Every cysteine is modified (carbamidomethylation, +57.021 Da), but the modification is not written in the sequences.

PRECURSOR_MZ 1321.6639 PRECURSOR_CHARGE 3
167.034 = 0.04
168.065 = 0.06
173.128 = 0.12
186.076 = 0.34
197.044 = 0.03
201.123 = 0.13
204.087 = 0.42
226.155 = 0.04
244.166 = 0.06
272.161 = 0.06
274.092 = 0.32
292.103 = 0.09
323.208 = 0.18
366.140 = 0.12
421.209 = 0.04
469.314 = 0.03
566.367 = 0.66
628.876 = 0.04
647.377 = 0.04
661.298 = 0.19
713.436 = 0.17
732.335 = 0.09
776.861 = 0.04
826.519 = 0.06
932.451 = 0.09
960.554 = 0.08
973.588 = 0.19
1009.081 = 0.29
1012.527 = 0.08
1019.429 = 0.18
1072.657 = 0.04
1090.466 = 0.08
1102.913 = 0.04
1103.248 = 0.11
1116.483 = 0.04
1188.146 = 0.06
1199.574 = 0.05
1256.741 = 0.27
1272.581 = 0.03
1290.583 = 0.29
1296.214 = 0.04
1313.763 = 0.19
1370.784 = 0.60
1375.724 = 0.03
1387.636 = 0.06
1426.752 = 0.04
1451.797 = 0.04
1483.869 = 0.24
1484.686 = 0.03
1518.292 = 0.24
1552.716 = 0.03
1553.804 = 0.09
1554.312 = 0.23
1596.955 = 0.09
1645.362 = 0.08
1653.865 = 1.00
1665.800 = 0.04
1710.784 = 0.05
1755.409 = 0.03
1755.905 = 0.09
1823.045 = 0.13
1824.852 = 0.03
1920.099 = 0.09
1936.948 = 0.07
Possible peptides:
* TVAPSTCSKPTCPPPELLGGPSVFIFPPKPK + O-linked sugar of composition HexNAc1Hex1NeuAc1 (+656.228 Da) (site open), 90%
Annotation: 244.166 = y2, 469.314 = y4, 566.367 = y5, 713.436 = y6, 826.519 = y7, 973.588 = y8, 1072.657 = y9, 1256.741 = y11, 628.876 = y11(2+), 1313.763 = y12, 1370.784 = y13, 1483.869 = y14, 1596.955 = y15, 1823.045 = y17, 1920.099 = y18, 960.554 = y18(2+), 1009.081 = y19(2+), 1188.146 = y22(2+), 1375.724 = y25(2+), 1518.292 = y28(2+), 1012.527 = y28(3+), 1553.804 = y29(2+), 201.123 = b2, 272.161 = b3, 932.451 = b9, 1290.583 = b12, 1387.636 = b13, 1484.686 = b14, 1710.784 = b16, 1936.948 = b18, 226.155 = y2-H2O, 1272.581 = b12-H2O, 173.128 = a2, 168.065 = oxonium HexNAc-2H2O, 186.076 = oxonium HexNAc-H2O, 204.087 = oxonium HexNAc, 274.092 = oxonium NeuAc-H2O, 292.103 = oxonium NeuAc, 366.140 = oxonium HexHexNAc, 1102.913 = Y0(3+), 1653.865 = Y0(2+), 1755.409 = Y1(2+), 323.208 = int. PPK, 421.209 = int. PPPE, 647.377 = int. PPPELL, 661.298 = int. PSTCSK, 1103.248 = Y0(3+) iso1, 1554.312 = y29(2+) iso1, 1755.905 = Y1(2+) iso1

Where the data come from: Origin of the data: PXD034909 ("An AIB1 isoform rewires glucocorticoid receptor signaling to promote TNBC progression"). Sampled organism(s): Homo sapiens. The sample: strain: HEK-293T; material: cells; genotype: transient overexpression of murine AIB1 exon 5 skipped isoform (AIB1∆5); time: 24 h after transfection; treatment: pull-down with anti-AIB1 antibody; extract: AIB1 immunoprecipitate. Cleaved with trypsin. MS instrument: Orbitrap Fusion Lumos | fragmentation: HCD.